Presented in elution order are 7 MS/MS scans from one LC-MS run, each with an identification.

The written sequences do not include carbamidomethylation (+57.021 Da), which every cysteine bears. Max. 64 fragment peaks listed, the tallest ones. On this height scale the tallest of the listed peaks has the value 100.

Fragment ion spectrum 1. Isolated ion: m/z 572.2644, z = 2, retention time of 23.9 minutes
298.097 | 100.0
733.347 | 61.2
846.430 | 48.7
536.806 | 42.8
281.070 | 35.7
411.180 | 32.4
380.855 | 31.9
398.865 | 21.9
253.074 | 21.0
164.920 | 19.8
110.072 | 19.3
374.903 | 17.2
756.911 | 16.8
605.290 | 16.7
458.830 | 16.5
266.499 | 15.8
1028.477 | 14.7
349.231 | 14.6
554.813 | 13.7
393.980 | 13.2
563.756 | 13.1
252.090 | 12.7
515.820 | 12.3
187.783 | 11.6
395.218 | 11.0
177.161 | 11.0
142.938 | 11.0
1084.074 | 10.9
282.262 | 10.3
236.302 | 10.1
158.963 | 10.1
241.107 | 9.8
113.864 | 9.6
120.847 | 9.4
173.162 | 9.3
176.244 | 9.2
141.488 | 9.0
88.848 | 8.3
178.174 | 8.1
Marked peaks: 605.290: y5, 733.347: y6 +Q, 846.430: y7 +I, 298.097: b2 +CH, 411.180: b3 +I, 563.756: parent-NH3^2, 110.072: immonium H
Candidate sequences:
1) CHIQTEAER (prob. 0.90)
PTMs: only the fixed ones; Formula: C45H74N16O17S; Explained intensity: 38%; Order not shown by the fragments: C1-H2, T5-R9

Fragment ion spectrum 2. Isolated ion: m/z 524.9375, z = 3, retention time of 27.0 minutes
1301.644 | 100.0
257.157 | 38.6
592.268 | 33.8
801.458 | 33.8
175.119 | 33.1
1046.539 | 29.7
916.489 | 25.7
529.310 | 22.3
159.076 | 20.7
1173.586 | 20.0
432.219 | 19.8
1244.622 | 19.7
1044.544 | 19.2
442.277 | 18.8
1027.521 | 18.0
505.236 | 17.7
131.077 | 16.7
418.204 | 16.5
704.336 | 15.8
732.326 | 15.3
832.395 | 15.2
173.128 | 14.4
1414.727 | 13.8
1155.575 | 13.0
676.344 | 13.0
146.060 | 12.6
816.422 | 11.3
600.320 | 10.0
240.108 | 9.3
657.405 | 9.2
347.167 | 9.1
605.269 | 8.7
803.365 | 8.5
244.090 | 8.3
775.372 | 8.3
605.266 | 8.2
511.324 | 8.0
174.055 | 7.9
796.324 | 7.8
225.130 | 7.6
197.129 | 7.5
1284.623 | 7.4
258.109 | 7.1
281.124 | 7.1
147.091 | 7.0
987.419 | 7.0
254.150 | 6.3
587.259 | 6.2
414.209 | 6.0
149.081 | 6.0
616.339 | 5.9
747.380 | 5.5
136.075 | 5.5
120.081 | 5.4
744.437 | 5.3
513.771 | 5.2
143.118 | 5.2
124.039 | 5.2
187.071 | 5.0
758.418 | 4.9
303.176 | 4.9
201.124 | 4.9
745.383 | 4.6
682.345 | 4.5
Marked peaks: 175.119: y1 +R, 442.277: y4 +PVA, 529.310: y5 +S, 657.405: y6 +K, 744.437: y7 +S, 801.458: y8 +G, 916.489: y9 +D, 1044.544: y10 +Q, 1173.586: y11 +E, 1244.622: y12 +A, 1301.644: y13 +G, 1414.727: y14 +L, 159.076: b2 +AS, 1027.521: y10-NH3, 513.771: y10-H2O^2, 1155.575: y11-H2O, 1284.623: y13-NH3, 254.150: b3-H2O, 173.128: int. SL-CO, 197.129: int. PV, 201.124: int. SL, 258.109: int. EQ
Candidate sequences:
1) ASLGAEQDGSKSPVAR (prob. 0.99)
PTMs: none; Formula: C64H109N21O25; Explained intensity: 48%; Order not shown by the fragments: A1-S2, P13-A15

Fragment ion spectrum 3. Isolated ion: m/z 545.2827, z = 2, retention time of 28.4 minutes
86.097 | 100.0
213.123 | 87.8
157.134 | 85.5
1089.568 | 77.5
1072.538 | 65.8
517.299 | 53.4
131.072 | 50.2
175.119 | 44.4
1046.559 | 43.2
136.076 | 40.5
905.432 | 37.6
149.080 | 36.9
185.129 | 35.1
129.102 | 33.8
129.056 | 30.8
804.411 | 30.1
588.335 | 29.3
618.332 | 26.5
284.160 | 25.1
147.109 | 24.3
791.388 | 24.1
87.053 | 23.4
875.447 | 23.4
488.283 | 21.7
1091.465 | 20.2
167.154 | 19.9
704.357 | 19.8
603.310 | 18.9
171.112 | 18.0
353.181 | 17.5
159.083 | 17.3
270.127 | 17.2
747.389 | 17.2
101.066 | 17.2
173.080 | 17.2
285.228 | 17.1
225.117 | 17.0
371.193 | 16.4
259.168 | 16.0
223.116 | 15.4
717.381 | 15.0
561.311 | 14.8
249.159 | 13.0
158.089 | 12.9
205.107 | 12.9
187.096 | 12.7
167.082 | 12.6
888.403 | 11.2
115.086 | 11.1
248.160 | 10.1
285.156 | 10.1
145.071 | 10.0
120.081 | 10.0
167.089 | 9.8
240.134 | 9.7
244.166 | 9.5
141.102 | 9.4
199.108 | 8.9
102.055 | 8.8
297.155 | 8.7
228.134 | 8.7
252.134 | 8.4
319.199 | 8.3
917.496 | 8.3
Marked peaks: 175.119: y1 +R, 488.283: y4 +EAL, 603.310: y5 +D, 704.357: y6 +T, 791.388: y7 +S, 905.432: y8 +N, 185.129: b2 +AL, 888.403: y8-NH3, 157.134: a2, 86.097: immonium L/I, 102.055: immonium E
Candidate sequences:
1) ALNSTDEALR (prob. 0.99)
PTMs: none; Formula: C44H76N14O18; Explained intensity: 26%; Order not shown by the fragments: A1-L2, E7-L9

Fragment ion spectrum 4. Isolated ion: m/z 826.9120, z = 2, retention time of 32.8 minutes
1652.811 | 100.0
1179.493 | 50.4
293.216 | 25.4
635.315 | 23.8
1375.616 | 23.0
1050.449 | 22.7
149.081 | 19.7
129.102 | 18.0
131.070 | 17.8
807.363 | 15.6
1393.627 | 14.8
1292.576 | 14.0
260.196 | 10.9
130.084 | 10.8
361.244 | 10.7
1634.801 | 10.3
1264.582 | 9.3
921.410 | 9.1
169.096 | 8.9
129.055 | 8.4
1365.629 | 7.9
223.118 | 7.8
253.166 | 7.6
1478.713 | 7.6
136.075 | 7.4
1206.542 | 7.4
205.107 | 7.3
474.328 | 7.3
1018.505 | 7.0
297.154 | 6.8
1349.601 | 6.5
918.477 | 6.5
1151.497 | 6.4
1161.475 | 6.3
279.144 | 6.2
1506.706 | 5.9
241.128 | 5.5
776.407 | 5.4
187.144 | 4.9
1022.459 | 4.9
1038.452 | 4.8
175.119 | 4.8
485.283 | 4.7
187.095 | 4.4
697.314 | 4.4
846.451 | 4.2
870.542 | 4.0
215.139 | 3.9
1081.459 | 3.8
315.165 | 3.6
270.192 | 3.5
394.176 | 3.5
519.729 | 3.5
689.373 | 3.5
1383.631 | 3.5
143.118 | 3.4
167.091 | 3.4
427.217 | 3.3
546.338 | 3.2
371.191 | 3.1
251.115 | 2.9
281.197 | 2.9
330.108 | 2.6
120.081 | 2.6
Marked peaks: 260.196: y2 +LK, 361.244: y3 +T, 474.328: y4 +L, 846.451: y7 +NEE, 1018.505: y9 +GD, 1383.631: y12 +YSD, 270.192: b2 +IR, 635.315: b5 +YSD, 807.363: b7 +GD, 921.410: b8 +N, 1050.449: b9 +E, 1179.493: b10 +E, 1292.576: b11 +L, 1393.627: b12 +T, 697.314: b12^2, 1506.706: b13 +L, 129.102: y1-H2O, 130.084: y1-NH3, 1365.629: y12-H2O, 253.166: b2-NH3, 1161.475: b10-H2O, 1375.616: b12-H2O, 1022.459: a9, 1151.497: a10, 1264.582: a11, 1478.713: a13, 1652.811: parent, 187.144: int. LT-CO, 215.139: int. LT, 136.075: immonium Y
Candidate sequences:
1) IRYSDGDNEELTLK (prob. 0.99)
PTMs: none; Formula: C70H113N19O27; Explained intensity: 66%; Order not shown by the fragments: I1-R2, Y3-D5, G6-D7

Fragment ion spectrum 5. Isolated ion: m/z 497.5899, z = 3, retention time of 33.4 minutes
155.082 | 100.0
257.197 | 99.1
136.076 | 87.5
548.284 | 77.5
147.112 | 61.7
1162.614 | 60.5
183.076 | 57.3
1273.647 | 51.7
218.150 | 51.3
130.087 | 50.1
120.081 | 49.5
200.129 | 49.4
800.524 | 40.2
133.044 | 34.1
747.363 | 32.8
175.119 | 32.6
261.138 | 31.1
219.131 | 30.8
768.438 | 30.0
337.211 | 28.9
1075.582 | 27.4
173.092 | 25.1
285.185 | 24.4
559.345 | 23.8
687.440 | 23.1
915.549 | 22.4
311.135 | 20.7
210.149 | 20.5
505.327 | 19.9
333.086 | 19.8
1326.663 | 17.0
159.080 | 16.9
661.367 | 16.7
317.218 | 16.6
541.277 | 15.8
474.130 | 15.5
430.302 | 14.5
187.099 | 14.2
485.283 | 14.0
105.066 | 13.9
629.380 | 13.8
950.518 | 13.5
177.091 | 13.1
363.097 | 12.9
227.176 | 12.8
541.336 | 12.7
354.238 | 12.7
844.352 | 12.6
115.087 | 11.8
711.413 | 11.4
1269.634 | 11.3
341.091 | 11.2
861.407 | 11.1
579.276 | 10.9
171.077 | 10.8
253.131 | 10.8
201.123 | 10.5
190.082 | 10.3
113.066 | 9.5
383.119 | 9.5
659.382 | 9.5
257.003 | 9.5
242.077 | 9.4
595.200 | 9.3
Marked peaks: 147.112: y1 +K, 218.150: y2 +A, 317.218: y3 +V, 430.302: y4 +L, 559.345: y5 +E, 687.440: y6 +K, 800.524: y7 +L, 915.549: y8 +D, 1075.582: y9 +C, 1162.614: y10 +S, 130.087: y1-NH3, 201.123: y2-NH3, 541.336: y5-H2O, 1273.647: y11-NH3, 183.076: b2-H2O, 311.135: b3-H2O, 173.092: a2, 363.097: int. SCD, 133.044: immonium C(cam)
Candidate sequences:
1) EAQSCDLKELVAK (prob. 0.99)
PTMs: only the fixed ones; Formula: C62H107N17O23S; Explained intensity: 36%; Order not shown by the fragments: E1-Q3

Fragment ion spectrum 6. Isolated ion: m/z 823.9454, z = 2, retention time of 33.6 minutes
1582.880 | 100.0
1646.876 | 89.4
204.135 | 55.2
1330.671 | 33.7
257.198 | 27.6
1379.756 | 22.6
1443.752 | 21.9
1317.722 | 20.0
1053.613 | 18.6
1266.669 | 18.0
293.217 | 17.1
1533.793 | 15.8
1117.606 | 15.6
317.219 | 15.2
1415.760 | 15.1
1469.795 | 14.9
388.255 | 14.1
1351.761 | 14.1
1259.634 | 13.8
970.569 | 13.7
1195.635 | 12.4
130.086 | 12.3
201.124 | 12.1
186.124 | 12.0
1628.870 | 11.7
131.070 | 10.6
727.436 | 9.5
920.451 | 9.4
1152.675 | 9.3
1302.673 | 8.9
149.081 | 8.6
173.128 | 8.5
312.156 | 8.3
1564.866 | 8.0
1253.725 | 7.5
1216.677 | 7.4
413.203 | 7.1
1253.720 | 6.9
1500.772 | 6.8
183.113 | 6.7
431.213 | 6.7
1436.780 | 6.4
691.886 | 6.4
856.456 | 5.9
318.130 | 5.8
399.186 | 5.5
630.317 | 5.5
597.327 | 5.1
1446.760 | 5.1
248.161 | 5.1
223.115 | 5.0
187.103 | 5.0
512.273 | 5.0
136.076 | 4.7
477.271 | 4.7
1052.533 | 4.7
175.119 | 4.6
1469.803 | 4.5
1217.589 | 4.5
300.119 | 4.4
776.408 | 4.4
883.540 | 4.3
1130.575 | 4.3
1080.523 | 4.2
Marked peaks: 204.135: y2 +GK, 317.219: y3 +I, 388.255: y4 +A, 727.436: y7 +PLE, 883.540: y8 +R, 970.569: y9 +S, 1117.606: y10 +M(ox), 1216.677: y11 +V, 1317.722: y12 +T, 1446.760: y13 +E, 1533.793: y14 +S, 201.124: b2 +IS, 431.213: b4 +ET, 920.451: b8, 1130.575: b10 +PL, 1259.634: b11 +E, 630.317: b11^2, 1330.671: b12 +A, 1443.752: b13 +I, 1500.772: b14 +G, 130.086: y1-NH3, 186.124: y2-H2O, 477.271: y9-NH3^2, 1152.675: y11-CH4SO, 1253.720: y12-CH4SO, 1469.795: y14-CH4SO, 183.113: b2-H2O, 312.156: b3-H2O, 413.203: b4-H2O, 512.273: b5-H2O, 856.456: b8-CH4SO, 1195.635: b11-CH4SO, 1266.669: b12-CH4SO, 1379.756: b13-CH4SO, 1436.780: b14-CH4SO, 173.128: a2, 1302.673: a12, 1415.760: a13, 1646.876: parent, 300.119: int. SET-H2O, 318.130: int. SET
Candidate sequences:
1) ISETVM(ox)SRPLEAIGK (prob. 0.99)
PTMs: oxidation on M6; Formula: C70H123N19O24S; Explained intensity: 67%; Order not shown by the fragments: P9-L10

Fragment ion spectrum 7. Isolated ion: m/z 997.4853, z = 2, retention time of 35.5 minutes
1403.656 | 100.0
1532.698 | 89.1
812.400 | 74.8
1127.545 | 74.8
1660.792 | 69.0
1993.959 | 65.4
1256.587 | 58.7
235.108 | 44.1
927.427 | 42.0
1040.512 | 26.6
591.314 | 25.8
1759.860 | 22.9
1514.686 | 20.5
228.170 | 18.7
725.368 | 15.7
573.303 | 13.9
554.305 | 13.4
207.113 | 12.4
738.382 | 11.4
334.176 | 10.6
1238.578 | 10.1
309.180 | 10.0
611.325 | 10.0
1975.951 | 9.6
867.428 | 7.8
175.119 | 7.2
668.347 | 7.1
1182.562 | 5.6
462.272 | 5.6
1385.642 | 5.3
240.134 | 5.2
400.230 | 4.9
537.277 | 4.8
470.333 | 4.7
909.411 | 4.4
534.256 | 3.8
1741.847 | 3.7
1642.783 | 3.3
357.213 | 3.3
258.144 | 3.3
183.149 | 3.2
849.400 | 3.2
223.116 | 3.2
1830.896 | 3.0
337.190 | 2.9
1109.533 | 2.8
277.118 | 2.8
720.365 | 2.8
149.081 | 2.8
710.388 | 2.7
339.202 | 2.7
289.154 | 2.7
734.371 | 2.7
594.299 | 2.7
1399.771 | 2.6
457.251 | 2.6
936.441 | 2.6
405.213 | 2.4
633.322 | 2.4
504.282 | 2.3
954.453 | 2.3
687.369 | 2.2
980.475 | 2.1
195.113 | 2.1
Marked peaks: 175.119: y1 +R, 400.230: y3 +PQ, 457.251: y4 +G, 554.305: y5 +P, 611.325: y6 +G, 668.347: y7 +G, 725.368: y8 +G, 812.400: y9 +S, 927.427: y10 +D, 1040.512: y11 +L, 1127.545: y12 +S, 1256.587: y13 +E, 1403.656: y14 +F, 1532.698: y15 +E, 1660.792: y16 +K, 1759.860: y17 +V, 1830.896: y18 +A, 235.108: b2 +YA, 334.176: b3 +V, 462.272: b4 +K, 591.314: b5 +E, 738.382: b6 +F, 867.428: b7 +E, 954.453: b8 +S, 1182.562: b10 +LD, 537.277: y5-NH3, 594.299: y6-NH3, 909.411: y10-H2O, 1109.533: y12-H2O, 1238.578: y13-H2O, 1385.642: y14-H2O, 1514.686: y15-H2O, 1642.783: y16-H2O, 1741.847: y17-H2O, 573.303: b5-H2O, 720.365: b6-H2O, 936.441: b8-H2O, 207.113: a2, 710.388: a6, 1993.959: parent, 228.170: int. VK, 240.134: int. KE-H2O, 258.144: int. KE, 277.118: int. EF, 339.202: int. VKE-H2O, 357.213: int. VKE, 405.213: int. KEF, 504.282: int. VKEF, 534.256: int. KEFE
Candidate sequences:
1) YAVKEFESLDSGGGPGPQR (prob. 0.99)
PTMs: none; Formula: C87H132N24O30; Explained intensity: 94%; Order not shown by the fragments: P17-Q18

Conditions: The study examines the role of acylamino acid-releasing enzymes (AARE), proteases acting on oxidized proteins, in plant ageing in the moss Physcomitrella and in Arabidopsis. Proteomics here covers immunoprecipitations of Citrine-tagged PpAARE isoforms from Physcomitrella protonema to identify the tagged protein and its interaction partners, including other AARE isoforms. Experimental condition: organism: Physcomitrella patens. The peptides come from proteins digested with trypsin. Instrument for these spectra: Q Exactive.